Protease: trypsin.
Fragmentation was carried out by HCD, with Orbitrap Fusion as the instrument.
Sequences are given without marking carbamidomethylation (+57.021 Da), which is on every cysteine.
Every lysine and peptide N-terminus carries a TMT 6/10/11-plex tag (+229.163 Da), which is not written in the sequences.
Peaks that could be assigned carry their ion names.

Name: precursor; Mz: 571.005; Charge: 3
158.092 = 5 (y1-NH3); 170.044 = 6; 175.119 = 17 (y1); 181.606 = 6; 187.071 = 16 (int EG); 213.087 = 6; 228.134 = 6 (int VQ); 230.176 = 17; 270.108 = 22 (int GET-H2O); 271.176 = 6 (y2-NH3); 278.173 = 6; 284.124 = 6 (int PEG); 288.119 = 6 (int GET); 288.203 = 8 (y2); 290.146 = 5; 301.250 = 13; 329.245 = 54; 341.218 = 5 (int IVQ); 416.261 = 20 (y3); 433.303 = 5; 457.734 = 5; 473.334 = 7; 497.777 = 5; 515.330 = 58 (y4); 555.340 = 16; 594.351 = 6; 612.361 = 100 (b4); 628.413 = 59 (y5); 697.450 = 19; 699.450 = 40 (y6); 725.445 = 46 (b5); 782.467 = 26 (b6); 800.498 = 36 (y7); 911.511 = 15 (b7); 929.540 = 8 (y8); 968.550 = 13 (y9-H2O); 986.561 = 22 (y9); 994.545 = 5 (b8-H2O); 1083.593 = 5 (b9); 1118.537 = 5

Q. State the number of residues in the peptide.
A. Length: 14 residues.

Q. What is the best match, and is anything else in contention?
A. VPEGIGETAIVQIR (confidence 99%)

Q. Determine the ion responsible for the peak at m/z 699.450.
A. Assignment for m/z 699.450: y6, i.e. the last 6 residues (AIVQIR), charge 1+.

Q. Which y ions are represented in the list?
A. y1, y2, y3, y4, y5, y6, y7, y8 and y9.